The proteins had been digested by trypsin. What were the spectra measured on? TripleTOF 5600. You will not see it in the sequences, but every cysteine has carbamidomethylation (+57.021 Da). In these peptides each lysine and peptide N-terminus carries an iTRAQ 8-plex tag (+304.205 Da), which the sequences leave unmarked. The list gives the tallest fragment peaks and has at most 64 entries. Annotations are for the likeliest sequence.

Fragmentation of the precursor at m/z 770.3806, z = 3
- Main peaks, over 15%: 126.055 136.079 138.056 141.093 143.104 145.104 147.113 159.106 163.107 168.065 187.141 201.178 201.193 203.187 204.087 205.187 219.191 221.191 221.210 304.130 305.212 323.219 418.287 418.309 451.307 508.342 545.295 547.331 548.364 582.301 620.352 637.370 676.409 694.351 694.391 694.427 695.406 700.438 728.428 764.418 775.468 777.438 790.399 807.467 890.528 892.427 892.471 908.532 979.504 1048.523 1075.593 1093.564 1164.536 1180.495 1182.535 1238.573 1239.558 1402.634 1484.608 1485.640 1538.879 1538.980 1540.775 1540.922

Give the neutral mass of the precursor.
Neutral mass: 2308.120 Da; formula: (m/z − 1.00728) × 3.

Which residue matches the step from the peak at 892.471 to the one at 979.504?
The step is 87.033; serine (S) has residue mass 87.032 and matches it.

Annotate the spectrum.
508.342 [y2 +GK] | 637.370 [y3 +E] | 694.391 [y4 +G] | 908.532 [y6 +TI] | 547.331 [b2 +LE] | 777.438 [b4 +TE] | 892.471 [b5 +D] | 979.504 [b6 +S] | 1238.573 [b9 +SDG] | 620.352 [y3-NH3] | 890.528 [y6-H2O] | 1048.523 [b7-H2O] | 136.079 [imm Y] | 305.212 [cleaved tag]

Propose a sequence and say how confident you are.
#1 LETEDSSDGYTIGEGK 0.99

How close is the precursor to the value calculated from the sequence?
Since the calculated m/z is 770.3917, the error works out to -14.4 ppm.

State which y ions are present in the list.
y2, y3, y4 and y6.

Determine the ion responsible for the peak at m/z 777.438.
Peak at m/z 777.438, assigned b4: the first 4 residues (LETE), charge 1+.

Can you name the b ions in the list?
b2, b4, b5, b6 and b9.